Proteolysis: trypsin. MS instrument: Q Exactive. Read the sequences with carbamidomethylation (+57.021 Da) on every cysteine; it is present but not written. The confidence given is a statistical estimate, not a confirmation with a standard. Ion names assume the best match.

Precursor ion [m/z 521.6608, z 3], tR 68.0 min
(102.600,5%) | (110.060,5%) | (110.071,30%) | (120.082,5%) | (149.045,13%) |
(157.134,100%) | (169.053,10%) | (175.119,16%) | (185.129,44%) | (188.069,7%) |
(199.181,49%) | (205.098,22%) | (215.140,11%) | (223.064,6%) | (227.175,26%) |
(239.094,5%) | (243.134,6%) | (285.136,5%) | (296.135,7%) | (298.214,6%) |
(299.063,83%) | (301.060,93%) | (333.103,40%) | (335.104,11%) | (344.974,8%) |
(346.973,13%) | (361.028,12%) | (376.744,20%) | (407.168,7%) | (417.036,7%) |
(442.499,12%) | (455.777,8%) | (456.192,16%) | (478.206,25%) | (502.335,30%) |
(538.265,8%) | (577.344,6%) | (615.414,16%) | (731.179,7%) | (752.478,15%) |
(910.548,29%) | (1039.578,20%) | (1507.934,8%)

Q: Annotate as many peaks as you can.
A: y1 175.119 | y4 502.335 | y5 615.414 | y6 752.478 | y6²⁺ 376.744 | y8 910.548 | y8²⁺ 455.777 | b2 185.129 | b3 298.214 | a2 157.134 | internal SAH 296.135 | H immonium 110.071

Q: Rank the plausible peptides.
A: ALLLLESAHIITLR
P(correct): 0.99

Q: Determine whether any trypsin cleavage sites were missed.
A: No.

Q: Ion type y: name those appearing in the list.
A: y1, y4, y5, y6 and y8.